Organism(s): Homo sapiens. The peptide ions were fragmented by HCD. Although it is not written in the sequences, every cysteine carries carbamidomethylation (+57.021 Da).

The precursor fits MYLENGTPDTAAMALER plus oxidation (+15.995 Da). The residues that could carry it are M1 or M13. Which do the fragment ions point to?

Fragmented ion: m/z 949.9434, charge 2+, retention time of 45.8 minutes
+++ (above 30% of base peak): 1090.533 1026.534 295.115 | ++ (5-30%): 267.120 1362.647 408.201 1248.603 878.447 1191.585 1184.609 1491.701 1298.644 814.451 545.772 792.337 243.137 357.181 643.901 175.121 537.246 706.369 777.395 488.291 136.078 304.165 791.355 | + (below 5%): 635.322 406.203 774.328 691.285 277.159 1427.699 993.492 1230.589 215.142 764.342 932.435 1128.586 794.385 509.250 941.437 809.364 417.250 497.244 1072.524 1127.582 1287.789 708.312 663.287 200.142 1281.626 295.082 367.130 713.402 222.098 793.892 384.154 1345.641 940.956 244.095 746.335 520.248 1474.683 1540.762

M13 is the site: MYLENGTPDTAAM(+15.99)ALER. Looking at b2 at 295.115, y10 at 1090.533 and y13 at 1362.647, the match is with M13, not with M1.

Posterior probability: 99%
Ion assignments: Y immonium at 136.078, y1 at 175.121, LE-CO internal at 215.142, LE internal at 243.137, EN internal at 244.095, a2 at 267.120, YL internal at 277.159, b2 at 295.115, y2 at 304.165, LEN internal at 357.181, YLE internal at 406.203, b3 at 408.201, y3 at 417.250, y4 at 488.291, y9 2+ at 497.244, a4 at 509.250, YLEN internal at 520.248, b4 at 537.246, y10 2+ at 545.772, y5 at 635.322, b6-NH3 at 691.285, y6 at 706.369, b6 at 708.312, y7-CH4SO at 713.402, y7 at 777.395, b7-H2O at 791.355, b7-NH3 at 792.337, y15-H2O 2+ at 793.892, y15-NH3 2+ at 794.385, b7 at 809.364, y8-CH4SO at 814.451, y8 at 878.447, parent-NH3 2+ at 941.437, y9 at 993.492, y10-CH4SO at 1026.534, y10-H2O at 1072.524, y10 at 1090.533, y11-CH4SO at 1127.582, y12-CH4SO at 1184.609, y11 at 1191.585, y12-H2O at 1230.589, y12 at 1248.603, y13-CH4SO at 1298.644, y13-NH3 at 1345.641, y13 at 1362.647, y14-CH4SO at 1427.699, y14-NH3 at 1474.683, y14 at 1491.701